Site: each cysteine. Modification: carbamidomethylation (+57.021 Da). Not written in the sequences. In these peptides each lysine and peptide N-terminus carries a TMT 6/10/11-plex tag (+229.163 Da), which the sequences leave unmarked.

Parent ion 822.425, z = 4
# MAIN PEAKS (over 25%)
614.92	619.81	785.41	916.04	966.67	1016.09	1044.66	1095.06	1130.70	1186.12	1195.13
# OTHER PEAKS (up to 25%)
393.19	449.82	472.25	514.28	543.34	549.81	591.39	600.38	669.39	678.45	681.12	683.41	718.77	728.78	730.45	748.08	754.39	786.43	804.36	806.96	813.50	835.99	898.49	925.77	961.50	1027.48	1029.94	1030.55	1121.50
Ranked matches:
1. ELANQLEATGVTCYAAHPGPVNSELFLR	99%
Mods: only the fixed ones | Monoisotopic mass: 3285.6655 Da | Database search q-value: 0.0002 | Observed mass: 3285.671 Da | Stretches of unproven order: E1-L2, N4-Q5, Y14-A15, P18-R28
Annotation: 614.92 y11²⁺ | 683.41 y12²⁺ | 835.99 y15²⁺ | 916.04 y16²⁺ | 966.67 y17²⁺ | 1016.09 y18²⁺ | 1044.66 y19²⁺ | 1095.06 y20²⁺ | 730.45 y20³⁺ | 1130.70 y21²⁺ | 1195.13 y22²⁺ | 472.25 b2 | 543.34 b3 | 785.41 b5 | 898.49 b6 | 1027.48 b7 | 925.77 b15²⁺ | 961.50 b16²⁺ | 1029.94 b17²⁺ | 748.08 y21-H2O³⁺ | 1186.12 y22-H2O²⁺ | 754.39 y14²⁺ or y21³⁺ | 786.43 b5 M+1

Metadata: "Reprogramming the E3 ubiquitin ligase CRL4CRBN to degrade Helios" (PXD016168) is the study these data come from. The sample was taken from Homo sapiens. Experimental condition: run type: fraction series; strain: Jurkat; material: cells; health: T-cell acute lymphoblastic leukemia cell line; time: 4 hours; tmt channels: vehicle (DMSO) x3, ALV1 1 µM, ALV2 1 µM; fraction: 1. Proteins were cut into peptides with trypsin. The measurements used Orbitrap Fusion Lumos as the mass spectrometer and CID for fragmentation. MS2 resolution: low (0.5 m/z tolerance).